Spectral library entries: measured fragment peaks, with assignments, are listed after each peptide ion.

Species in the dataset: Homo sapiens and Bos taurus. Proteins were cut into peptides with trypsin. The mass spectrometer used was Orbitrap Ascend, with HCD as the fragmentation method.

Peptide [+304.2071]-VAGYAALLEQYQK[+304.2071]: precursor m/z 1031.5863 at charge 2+
173.147|0.06,
211.903|0.06,
230.169|0.24,
305.209|0.18 (tag ion),
376.287|0.10 (a1),
388.280|0.05,
404.278|0.38 (b1),
451.314|0.31 (y1),
475.316|0.13 (b2),
532.334|0.09 (b3),
548.364|0.04,
562.350|0.04 (y2-NH3),
579.369|0.17 (y2),
667.404|0.07 (a4),
695.392|0.18 (b4),
698.352|0.04,
742.426|0.19 (y3),
766.426|0.20 (b5),
767.439|0.04,
837.464|0.24 (b6),
838.484|0.07,
853.458|0.04 (y4-NH3),
870.494|0.15 (y4),
879.491|0.04,
891.014|0.04,
922.535|0.04,
950.547|0.27 (b7),
964.517|0.05,
982.051|0.04,
982.534|0.04,
999.556|0.21,
1000.025|0.04,
1000.514|0.04,
1022.563|0.16 (p-H2O 2+),
1063.635|0.17 (b8),
1112.615|0.19 (y6),
1192.682|0.16 (b9),
1193.718|0.06,
1225.683|0.11 (y7),
1226.721|0.03,
1296.721|0.12 (y8),
1320.726|0.11 (b10),
1321.764|0.05,
1367.778|0.15 (y9),
1368.651|0.03,
1456.793|0.04,
1468.614|0.14,
1469.456|0.07,
1483.879|0.09,
1484.749|0.05,
1530.893|0.04,
1587.852|0.11 (y11),
1588.813|0.04,
1611.856|0.07 (b12),
1658.894|0.20 (y12),
1659.917|0.11,
1832.995|0.08,
1834.060|0.05,
1888.953|0.05,
1890.060|0.07,
1905.984|0.04,
1907.026|1.00,
1908.113|0.56,
1936.013|0.04
Confidence: 99%